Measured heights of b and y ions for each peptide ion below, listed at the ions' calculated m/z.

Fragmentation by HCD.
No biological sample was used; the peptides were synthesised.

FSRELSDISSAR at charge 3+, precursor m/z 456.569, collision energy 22
175.119 10 y1
210.614 50 y4++
235.108 10 b2
246.156 30 y2
267.156 60 y5++
317.171 30 b5++
324.669 10 y6++
333.188 190 y3
360.687 30 b6++
368.185 10 y7++
418.201 280 b7++
420.220 999 y4
474.743 50 b8++
518.259 40 b9++
520.251 20 b4
533.304 150 y5
567.299 30 y10++
610.815 100 y11++
633.336 70 b5
648.331 120 y6
720.367 70 b6
735.363 50 y7
835.394 539 b7
948.479 40 b8

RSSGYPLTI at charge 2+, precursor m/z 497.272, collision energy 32
132.102 170 y1
233.150 380 y2
276.132 20 b5++
324.659 120 b6++
381.201 10 b7++
388.194 70 b4
431.725 60 b8++
443.286 30 y4
551.257 999 b5
648.310 40 b6
761.394 579 b7
862.442 130 b8

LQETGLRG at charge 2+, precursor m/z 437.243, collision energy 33
232.140 50 y2
242.150 170 b2
252.150 40 y5++
345.224 30 y3
371.193 20 b3
380.701 10 y7++
402.246 170 y4
503.294 390 y5
632.336 999 y6
760.395 250 y7

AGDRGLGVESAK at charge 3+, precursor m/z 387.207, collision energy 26
129.066 40 b2
147.113 110 y1
218.150 70 y2
267.150 20 y5++
305.182 150 y3
400.194 10 b4
434.225 290 y4
457.215 40 b5
458.764 70 y9++
516.278 190 y10++
533.293 60 y5
544.788 999 y11++
570.299 80 b6
590.314 230 y6
627.321 270 b7
726.389 40 b8
942.464 30 b10

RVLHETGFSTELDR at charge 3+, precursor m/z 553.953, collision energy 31
175.119 320 y1
253.664 529 b4++
290.146 40 y2
318.185 809 b5++
368.709 539 b6++
369.261 260 b3
397.219 699 b7++
403.230 210 y3
470.754 190 b8++
506.320 679 b4
514.270 220 b9++
532.273 270 y4
564.793 30 b10++
629.315 70 b11++
633.320 420 y5
635.362 200 b5
646.299 80 y11++
720.352 999 y6
736.410 40 b6
793.432 200 b7
867.421 280 y7
924.442 609 y8
940.500 80 b8
1025.490 509 y9
1154.532 100 y10

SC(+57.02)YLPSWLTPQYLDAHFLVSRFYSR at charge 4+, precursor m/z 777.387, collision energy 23
248.070 250 b2
411.133 513 b3
524.217 236 b4
667.011 278 y16+++
691.870 42 y11++
700.694 97 y17+++
749.383 42 y12++
800.415 42 y19+++
805.926 42 y13++
861.776 999 y21+++
887.457 69 y14++
894.381 55 b7
899.471 139 y22+++
951.487 28 y15++
953.825 28 y23+++
1000.013 666 y16++
1007.466 28 b8
1050.537 208 y17++
1107.079 83 y18++
1200.118 28 y19++
1243.634 28 y20++
1292.161 28 y21++

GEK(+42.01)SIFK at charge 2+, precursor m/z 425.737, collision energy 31
147.113 559 y1
187.071 320 b2
294.181 989 y2
332.705 120 y5++
357.177 190 b3
397.226 10 y6++
407.265 190 y3
444.209 60 b4
494.297 699 y4
557.293 10 b5
664.403 999 y5
793.445 10 y6

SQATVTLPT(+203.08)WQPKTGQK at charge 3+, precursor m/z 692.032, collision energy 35
147.113 80 y1
216.098 589 b2
287.135 300 b3
332.193 60 y3
388.183 180 b4
433.241 110 y4
486.767 20 y8++
487.251 20 b5
561.336 30 y5
588.299 60 b6
658.388 999 y6
701.383 20 b7
786.447 80 y7
972.526 110 y8

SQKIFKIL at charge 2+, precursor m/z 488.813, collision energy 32
132.102 509 y1
216.098 999 b2
245.186 539 y2
344.193 280 b3
366.724 110 b6++
373.281 250 y3
381.268 150 y6++
423.266 420 b7++
457.277 769 b4
520.349 280 y4
604.345 500 b5
633.433 150 y5
732.440 330 b6
761.528 549 y6
845.524 80 b7